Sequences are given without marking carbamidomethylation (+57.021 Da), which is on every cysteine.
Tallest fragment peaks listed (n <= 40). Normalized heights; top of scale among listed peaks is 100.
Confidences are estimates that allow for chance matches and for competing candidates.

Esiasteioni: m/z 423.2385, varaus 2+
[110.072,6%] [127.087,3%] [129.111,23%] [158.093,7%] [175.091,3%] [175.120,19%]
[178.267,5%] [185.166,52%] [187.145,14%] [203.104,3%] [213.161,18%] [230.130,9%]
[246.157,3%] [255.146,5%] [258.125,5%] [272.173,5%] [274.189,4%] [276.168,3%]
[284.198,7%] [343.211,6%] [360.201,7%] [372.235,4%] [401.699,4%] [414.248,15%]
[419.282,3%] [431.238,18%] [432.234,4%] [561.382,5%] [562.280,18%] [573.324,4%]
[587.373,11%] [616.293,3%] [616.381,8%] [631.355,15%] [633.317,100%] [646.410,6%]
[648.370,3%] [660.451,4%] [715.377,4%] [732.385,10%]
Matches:
#1 LVAMAGQR - 99%
Chemical formula: C35H64N12O10S
Cleavages seen: 6 of 7
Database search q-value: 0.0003
Source protein: Acetyltransferase protein, GNAT family (RHE_CH02133, Q2K8B9)
Protein positions: 142-149
Taxon: Rhizobium etli
Order taken from the database: G6-Q7
Fragment matches:
m/z 175.120: y1
m/z 360.201: y3
m/z 431.238: y4
m/z 562.280: y5
m/z 633.317: y6
m/z 732.385: y7
m/z 213.161: b2
m/z 284.198: b3
m/z 158.093: y1-NH3
m/z 616.293: y6-NH3
m/z 185.166: a2

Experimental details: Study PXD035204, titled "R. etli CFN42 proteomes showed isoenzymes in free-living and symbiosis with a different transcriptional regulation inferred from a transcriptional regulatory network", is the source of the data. In terms of species, the sample is from Rhizobium etli CFN 42. Sample details: strain: CFN42; material: bacteroids from root nodules; setting: symbiosis with Phaseolus vulgaris; time: 18 days post-inoculation. The peptides come from proteins digested with trypsin. The spectra come from LTQ, and fragmentation was by HCD.